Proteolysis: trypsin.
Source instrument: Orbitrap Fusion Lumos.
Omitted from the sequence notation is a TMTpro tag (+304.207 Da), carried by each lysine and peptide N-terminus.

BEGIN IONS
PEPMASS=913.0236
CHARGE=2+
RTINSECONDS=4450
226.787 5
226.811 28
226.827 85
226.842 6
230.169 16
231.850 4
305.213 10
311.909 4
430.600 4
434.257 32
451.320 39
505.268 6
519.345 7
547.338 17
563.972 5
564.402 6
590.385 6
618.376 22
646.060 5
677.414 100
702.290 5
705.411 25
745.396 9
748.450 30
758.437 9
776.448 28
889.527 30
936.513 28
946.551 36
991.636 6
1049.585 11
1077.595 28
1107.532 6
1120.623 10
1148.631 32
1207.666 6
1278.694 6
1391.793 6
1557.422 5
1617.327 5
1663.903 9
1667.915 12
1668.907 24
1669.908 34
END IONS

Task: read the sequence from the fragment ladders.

At charge 2+, a precursor m/z of 913.0236 gives a neutral mass of 1824.033 Da.

Reading the y ions from the C-terminus, with water plus a proton (19.018) as the start:
y1 451.320: +432.302 = K(+304.21)
y3 677.414: +226.094 = perhaps E + P (order unknown)
y4 748.450: +71.036 = A
y6 936.513: +188.063 = perhaps G + M, or S + T (order unknown)
y7 1049.585: +113.072 = L/I
y8 1120.623: +71.038 = A
y9 1207.666: +87.043 = S
y10 1278.694: +71.028 = A
y11 1391.793: +113.099 = L/I
Going from the last y ion to the whole peptide (MH+): 433.25 = E with the terminal +304.21

b ions: N-terminus first, starting mass one proton (1.007):
b1 434.257: +433.250 = E with the terminal +304.21
b2 547.338: +113.081 = L/I
b3 618.376: +71.038 = A
b4 705.411: +87.035 = S
b5 776.448: +71.037 = A
b6 889.527: +113.079 = L/I
b7 946.551: +57.024 = G
b8 1077.595: +131.044 = M
b9 1148.631: +71.036 = A
From the final b ion to the full peptide (MH+, water subtracted): 658.40 = a stretch that the mass alone does not identify

Reading, N- to C-terminus: ELASALGMA<gap 226.094>K (unresolved stretches are given as masses). I and L are not distinguished.

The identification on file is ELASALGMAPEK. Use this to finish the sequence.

The gap of 226.094 is PE, calculated 226.095.
Whole peptide: calculated 1824.031 Da, measured 1824.033.

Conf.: firm
Fragment ions: 677.414 (y3) | 451.320 (y1) | 946.551 (b7) | 1148.631 (b9) | 434.257 (b1) | 748.450 (y4) | 889.527 (b6) | 1077.595 (b8) | 936.513 (y6) | 776.448 (b5) | 705.411 (b4) | 618.376 (b3) | 547.338 (b2) | 1049.585 (y7) | 305.213 (cleaved tag) | 1120.623 (y8) | 758.437 (b5-H2O) | 519.345 (a2) | 1207.666 (y9) | 590.385 (a3) | 1278.694 (y10) | 1391.793 (y11)